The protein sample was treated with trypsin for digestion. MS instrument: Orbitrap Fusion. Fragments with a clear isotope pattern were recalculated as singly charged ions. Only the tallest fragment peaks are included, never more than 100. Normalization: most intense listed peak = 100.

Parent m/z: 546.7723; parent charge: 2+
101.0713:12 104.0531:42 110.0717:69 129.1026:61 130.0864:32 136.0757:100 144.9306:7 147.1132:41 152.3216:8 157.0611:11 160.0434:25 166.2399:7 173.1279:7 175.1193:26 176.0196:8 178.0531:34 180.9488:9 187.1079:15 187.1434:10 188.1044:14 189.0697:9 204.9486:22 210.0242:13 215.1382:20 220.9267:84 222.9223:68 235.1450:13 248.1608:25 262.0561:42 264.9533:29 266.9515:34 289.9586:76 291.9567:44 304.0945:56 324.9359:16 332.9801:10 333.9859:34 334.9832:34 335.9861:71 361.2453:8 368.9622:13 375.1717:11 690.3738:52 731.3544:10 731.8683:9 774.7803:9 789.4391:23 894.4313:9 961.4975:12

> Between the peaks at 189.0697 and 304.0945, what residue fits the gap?
A residue mass of 115.0269, that of aspartate (D), matches the observed gap of 115.0248.

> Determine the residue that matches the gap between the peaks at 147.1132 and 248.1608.
Observed difference: 101.0476. Matching residue: threonine (T). Residue mass: 101.0477.

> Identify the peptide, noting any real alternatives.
{"MGDVGSGQLTK": "99%"}

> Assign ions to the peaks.
y1	147.1132
y2	248.1608
y3	361.2453
y7	690.3738
y10	961.4975
b2	189.0697
b3	304.0945
y1-H2O	129.1026
y1-NH3	130.0864
immonium Q	101.0713
immonium M	104.0531

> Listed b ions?
b2 and b3.

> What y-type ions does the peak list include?
y1, y2, y3, y7 and y10.